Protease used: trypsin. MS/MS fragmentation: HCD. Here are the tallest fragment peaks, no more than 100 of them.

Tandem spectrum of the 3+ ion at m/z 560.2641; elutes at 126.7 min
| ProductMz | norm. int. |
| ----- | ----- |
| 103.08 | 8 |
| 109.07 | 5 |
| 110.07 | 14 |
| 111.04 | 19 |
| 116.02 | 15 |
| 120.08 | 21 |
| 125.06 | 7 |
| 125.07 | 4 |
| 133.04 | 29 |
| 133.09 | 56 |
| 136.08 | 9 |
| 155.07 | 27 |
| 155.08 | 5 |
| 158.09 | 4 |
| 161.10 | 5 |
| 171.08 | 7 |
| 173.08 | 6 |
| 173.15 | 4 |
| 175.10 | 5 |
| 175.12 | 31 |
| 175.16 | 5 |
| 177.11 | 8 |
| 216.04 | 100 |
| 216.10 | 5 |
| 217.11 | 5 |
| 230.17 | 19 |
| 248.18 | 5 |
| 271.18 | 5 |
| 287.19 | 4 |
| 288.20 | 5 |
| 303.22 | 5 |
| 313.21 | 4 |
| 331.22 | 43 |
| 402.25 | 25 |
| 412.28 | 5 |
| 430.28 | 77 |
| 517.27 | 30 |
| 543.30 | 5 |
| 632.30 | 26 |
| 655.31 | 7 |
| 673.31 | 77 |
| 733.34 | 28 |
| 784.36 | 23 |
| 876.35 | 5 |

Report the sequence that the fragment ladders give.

The precursor at m/z 560.2641 with charge 3+ has a neutral mass of 1677.770 Da.

y series from the C-terminal end, starting value H2O + H+ (19.018):
y1 175.12: +156.10 = R
y2 288.20: +113.08 = L/I
y3 402.25: +114.05 = N
y4 517.27: +115.02 = D
y5 632.30: +115.03 = D
y6 733.34: +101.04 = T
Intact peptide (MH+) less the final y ion: 945.44 = residues not identified by this step

b ladder, starting at 1.007 for a proton, read from the N-terminus:
b1 331.22: +330.21 = T with the terminal +229.16
b2 430.28: +99.06 = V
b3 673.31: +243.03 = Y(+79.97)

Across the two ladders, b 673.31 to the complement of y 733.34: 273.14 = residues not identified by this step

These steps get as far as [TMT6plex]-TVY[Phospho][gap 273.14]TDDNLR, leaving the gaps open. L stands for leucine or isoleucine, which have the same mass.

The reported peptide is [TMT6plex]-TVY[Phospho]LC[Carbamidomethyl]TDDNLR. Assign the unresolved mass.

273.14 = LC[Carbamidomethyl] (calculated 273.115)
The whole peptide comes to 1677.764 Da, against 1677.770 measured.

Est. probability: 99%
Fragment matches: imm Y(ph) 216.04 | b2 430.28 | b3 673.31 | b1 331.22 | y1 175.12 | y4 517.27 | imm C(cam) 133.04 | y6 733.34 | y5 632.30 | y3 402.25 | whole tag 230.17 | imm Y 136.08 | b3-H2O 655.31 | b2-H2O 412.28 | y7-NH3 876.35 | a1 303.22 | y2-NH3 271.18 | y2 288.20 | y1-NH3 158.09